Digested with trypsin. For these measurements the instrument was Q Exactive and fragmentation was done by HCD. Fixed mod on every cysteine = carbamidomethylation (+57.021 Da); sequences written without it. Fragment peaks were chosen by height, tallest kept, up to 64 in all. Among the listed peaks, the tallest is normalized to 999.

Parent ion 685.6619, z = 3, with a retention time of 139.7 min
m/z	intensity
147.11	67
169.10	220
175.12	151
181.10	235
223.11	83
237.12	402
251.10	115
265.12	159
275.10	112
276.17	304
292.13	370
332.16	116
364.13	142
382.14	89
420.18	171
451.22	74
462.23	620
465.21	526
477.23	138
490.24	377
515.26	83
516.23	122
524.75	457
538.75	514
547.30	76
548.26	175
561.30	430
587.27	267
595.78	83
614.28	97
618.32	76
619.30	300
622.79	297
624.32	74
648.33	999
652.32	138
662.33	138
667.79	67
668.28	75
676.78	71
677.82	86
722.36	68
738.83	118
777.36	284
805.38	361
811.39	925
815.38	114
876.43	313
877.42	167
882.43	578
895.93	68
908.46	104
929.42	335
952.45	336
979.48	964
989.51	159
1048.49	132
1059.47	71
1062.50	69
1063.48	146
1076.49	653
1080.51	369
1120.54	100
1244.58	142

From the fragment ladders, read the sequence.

The uncharged mass of the precursor at m/z 685.6619 (3+) is 2053.964 Da.

y series | from C-terminus | start H2O + H+ (19.018):
y1 175.12: +156.10 = R
y2 276.17: +101.05 = T
y? 462.23: +186.06 = a gap (could be W, or A + D, or E + G, in either order)
y? 561.30: +99.07 = V
y? 648.33: +87.03 = S
y? 811.39: +163.06 = Y
y? 882.43: +71.04 = A
y? 979.48: +97.05 = P
Last y ion to MH+: 1075.49 = residues left unassigned

b series, read from the N-terminus, starting from a proton (1.007):
b2 265.12: +264.11 = a gap (could be T + Y, in either order)
b4 515.26: +250.14 = a gap (could be H + L/I, in either order)
b5 652.32: +137.06 = H
b6 815.38: +163.06 = Y
b7 929.42: +114.04 = N
b8 1076.49: +147.07 = F
b10 1244.58: +168.09 = a gap (could be A + P, in either order)

Together the steps give <gap 264.11><gap 250.14>HYNFPAYSV<gap 186.06>TR, with each open stretch written as its mass.

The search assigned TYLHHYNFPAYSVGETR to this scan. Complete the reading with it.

TY weighs 264.111, for the gap of 264.11.
LH weighs 250.143, for the gap of 250.14.
GE weighs 186.064, for the gap of 186.06.
Its calculated mass is 2053.965 Da, and the precursor gives 2053.964.

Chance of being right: 99%
Assigned peaks: 648.33 = y6 | 979.48 = y9 | 811.39 = y7 | 1076.49 = b8 | 462.23 = y4 | 882.43 = y8 | 465.21 = b7++ | 538.75 = b8++ | 561.30 = y5 | 237.12 = a2 | 490.24 = y9++ | 929.42 = b7 | 276.17 = y2 | 622.79 = b10++ | 587.27 = b9++ | 169.10 = int(PA) | 265.12 = b2 | 175.12 = y1 | 1244.58 = b10 | 652.32 = b5 | 1048.49 = a8 | 738.83 = b12-H2O++ | 332.16 = int(PAY) | 251.10 = int(YS) | 815.38 = b6 | 614.28 = b10-NH3++ | 515.26 = b4 | 223.11 = y4-NH3++ | 1059.47 = b8-NH3 | 895.93 = y15++